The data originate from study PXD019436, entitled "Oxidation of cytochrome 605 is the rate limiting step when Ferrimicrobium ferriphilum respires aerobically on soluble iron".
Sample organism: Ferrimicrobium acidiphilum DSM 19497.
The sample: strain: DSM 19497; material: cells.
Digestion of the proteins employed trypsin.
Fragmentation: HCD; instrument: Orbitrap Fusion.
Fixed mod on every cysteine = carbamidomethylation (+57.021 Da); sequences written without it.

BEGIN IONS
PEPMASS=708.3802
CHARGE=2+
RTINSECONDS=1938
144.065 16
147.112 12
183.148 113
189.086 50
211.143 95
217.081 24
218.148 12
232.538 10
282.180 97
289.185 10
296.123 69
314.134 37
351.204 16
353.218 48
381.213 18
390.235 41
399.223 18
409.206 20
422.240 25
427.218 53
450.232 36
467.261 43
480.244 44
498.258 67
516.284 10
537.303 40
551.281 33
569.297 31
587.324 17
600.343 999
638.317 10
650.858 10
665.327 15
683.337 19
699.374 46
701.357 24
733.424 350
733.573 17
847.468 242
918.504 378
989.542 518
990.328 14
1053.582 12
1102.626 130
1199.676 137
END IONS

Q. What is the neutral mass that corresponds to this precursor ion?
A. 1414.746 Da, which is the difference m/z − 1.00728 multiplied by 2.

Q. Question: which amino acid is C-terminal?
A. It is lysine (K).

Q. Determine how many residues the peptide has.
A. It has 14 residues.

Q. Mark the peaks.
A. 147.11 is y1 | 183.15 is int PL-CO | 189.09 is a2 | 211.14 is int PL | 217.08 is b2 | 218.15 is y2 | 282.18 is int PLA | 289.19 is y3 | 296.12 is b3-H2O | 314.13 is b3 | 353.22 is int PLAA | 390.24 is y4 | 399.22 is a4 | 409.21 is b4-H2O | 427.22 is b4 | 467.26 is int PLAAN | 480.24 is b5-H2O | 498.26 is b5 | 516.28 is int PVFTA | 537.30 is y5 | 551.28 is b6-H2O | 569.30 is b6 | 600.34 is y12^2 | 665.33 is b7-H2O | 683.34 is b7 | 699.37 is parent-H2O^2 | 733.42 is y7 | 847.47 is y8 | 918.50 is y9 | 989.54 is y10 | 1102.63 is y11 | 1199.68 is y12

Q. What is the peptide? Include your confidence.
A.
1. DTPLAANPVFTAAK, 0.99